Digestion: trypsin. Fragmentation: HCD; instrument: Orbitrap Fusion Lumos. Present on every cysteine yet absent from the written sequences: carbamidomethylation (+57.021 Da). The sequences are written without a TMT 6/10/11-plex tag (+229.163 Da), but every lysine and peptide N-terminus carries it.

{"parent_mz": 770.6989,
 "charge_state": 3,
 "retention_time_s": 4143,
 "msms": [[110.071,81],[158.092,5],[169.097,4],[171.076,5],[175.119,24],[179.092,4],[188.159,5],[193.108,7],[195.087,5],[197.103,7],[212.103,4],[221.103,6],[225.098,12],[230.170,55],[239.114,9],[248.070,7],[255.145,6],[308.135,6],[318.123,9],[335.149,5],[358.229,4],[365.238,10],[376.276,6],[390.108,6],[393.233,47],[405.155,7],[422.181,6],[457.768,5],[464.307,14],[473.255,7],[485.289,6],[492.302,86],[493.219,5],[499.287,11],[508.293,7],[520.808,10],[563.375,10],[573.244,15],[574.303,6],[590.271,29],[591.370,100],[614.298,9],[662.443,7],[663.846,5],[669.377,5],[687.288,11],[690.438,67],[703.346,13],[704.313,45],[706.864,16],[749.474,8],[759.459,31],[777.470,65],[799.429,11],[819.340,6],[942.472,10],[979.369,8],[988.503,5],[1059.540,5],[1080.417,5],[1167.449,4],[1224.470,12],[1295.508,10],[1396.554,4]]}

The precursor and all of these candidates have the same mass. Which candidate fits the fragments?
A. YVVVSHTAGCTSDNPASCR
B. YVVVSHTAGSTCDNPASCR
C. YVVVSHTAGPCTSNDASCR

B: YVVVSHTAGSTCDNPASCR.

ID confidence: 0.99
Annotation: 591.370 = b3+, 492.302 = b2+, 110.071 = H immonium, 690.438 = b4+, 777.470 = b5+, 230.170 = tag ion, 393.233 = b1+, 704.313 = y6+, 759.459 = b5-H2O+, 590.271 = y5+, 175.119 = y1+, 573.244 = y5-NH3+, 464.307 = a2+, 1224.470 = y11+, 225.098 = SH internal, 687.288 = y6-NH3+, 499.287 = b7-H2O++, 365.238 = a1+, 1295.508 = y12+, 563.375 = a3+, 318.123 = y2-NH3+, 239.114 = HT internal, 979.369 = y8+, 749.474 = a5+, 248.070 = SC internal, 405.155 = y3-NH3+, 197.103 = SH-CO internal, 662.443 = a4+, 508.293 = b7++, 819.340 = y7+, 221.103 = HT-H2O internal, 390.108 = CDN internal, 422.181 = y3+, 335.149 = y2+, 158.092 = y1-NH3+, 1080.417 = y9+, 493.219 = y4+, 457.768 = b6++, 1167.449 = y10+, 1396.554 = y13+, 169.097 = PA internal, 212.103 = NP internal